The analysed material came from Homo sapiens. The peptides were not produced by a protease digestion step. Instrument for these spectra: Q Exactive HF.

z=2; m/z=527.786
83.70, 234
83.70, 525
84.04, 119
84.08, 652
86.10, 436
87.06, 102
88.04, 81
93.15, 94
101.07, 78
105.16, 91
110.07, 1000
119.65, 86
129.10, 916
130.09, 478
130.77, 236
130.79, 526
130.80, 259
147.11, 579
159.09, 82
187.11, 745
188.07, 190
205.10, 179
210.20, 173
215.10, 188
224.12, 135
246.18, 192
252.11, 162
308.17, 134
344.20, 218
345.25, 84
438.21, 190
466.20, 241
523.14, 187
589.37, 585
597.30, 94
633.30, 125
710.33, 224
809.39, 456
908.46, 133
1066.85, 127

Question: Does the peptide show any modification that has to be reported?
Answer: Nope.

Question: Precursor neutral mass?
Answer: Applying (m/z − 1.00728) × 2 yields 1053.557 Da.

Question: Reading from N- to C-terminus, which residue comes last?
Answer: Lysine (K)

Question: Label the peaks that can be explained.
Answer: y1+ +K (147.11); y2+ +V (246.18); y3+ +V (345.25); y5+ +PF (589.37); b2+ +DV (215.10); b4+ +NH (466.20); b6+ +PF (710.33); b7+ +V (809.39); b8+ +V (908.46); y1-H2O+ (129.10); y1-NH3+ (130.09); a1+ (88.04); a2+ (187.11); a4+ (438.21); int(NH-CO) (224.12); int(NH) (252.11); int(PFV) (344.20); K-NH3 immonium (84.08); N immonium (87.06); H immonium (110.07)

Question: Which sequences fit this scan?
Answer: DVNHPFVVK (prob. 99%)

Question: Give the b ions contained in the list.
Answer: b2, b4, b6, b7 and b8.

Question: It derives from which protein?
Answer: Ribosomal protein S6 kinase alpha-1 (RPS6KA1, Q15418), residues 118 to 126.

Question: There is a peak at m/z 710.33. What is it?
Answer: The m/z 710.33 peak is b6+, meaning the first 6 residues (DVNHPF), charge 1+.